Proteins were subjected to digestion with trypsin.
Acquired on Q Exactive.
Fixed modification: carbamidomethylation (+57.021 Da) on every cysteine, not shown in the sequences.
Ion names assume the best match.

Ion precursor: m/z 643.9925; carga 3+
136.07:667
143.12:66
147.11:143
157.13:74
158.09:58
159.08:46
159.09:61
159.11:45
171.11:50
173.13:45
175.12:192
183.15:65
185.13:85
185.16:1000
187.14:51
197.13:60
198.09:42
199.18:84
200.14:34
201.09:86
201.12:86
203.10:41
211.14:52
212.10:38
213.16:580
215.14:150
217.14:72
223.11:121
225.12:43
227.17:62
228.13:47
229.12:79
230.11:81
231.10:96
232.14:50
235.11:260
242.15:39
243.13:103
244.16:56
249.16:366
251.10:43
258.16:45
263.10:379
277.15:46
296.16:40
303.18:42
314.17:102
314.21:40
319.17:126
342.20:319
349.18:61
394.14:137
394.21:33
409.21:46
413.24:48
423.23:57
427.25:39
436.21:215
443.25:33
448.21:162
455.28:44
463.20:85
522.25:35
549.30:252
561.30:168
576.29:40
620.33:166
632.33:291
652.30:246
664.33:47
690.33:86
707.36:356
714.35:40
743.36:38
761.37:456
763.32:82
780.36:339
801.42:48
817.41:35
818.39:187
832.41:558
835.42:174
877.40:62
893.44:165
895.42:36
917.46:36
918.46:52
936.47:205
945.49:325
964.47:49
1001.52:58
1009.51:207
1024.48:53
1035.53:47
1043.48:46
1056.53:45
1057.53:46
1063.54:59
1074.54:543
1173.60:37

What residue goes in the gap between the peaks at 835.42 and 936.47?
A difference of 101.05 is observed; it matches threonine (T), residue mass 101.05.

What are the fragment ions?
- 175.12: y1 +R
- 349.18: y3 +SS
- 436.21: y4 +S
- 549.30: y5 +L
- 620.33: y6 +A
- 707.36: y7 +S
- 835.42: y8 +Q
- 936.47: y9 +T
- 1035.53: y10 +V
- 213.16: b2 +LV
- 314.21: b3 +T
- 443.25: b4 +E
- 895.42: b8
- 158.09: y1-NH3
- 817.41: y8-H2O
- 818.39: y8-NH3
- 409.21: y8-H2O++
- 918.46: y9-H2O
- 714.35: b7-H2O
- 877.40: b8-H2O
- 185.16: a2
- 136.07: Y immonium

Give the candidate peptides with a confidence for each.
LVTEMGTYVTQSALSSSR - 0.99

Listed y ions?
y1, y3, y4, y5, y6, y7, y8, y9 and y10.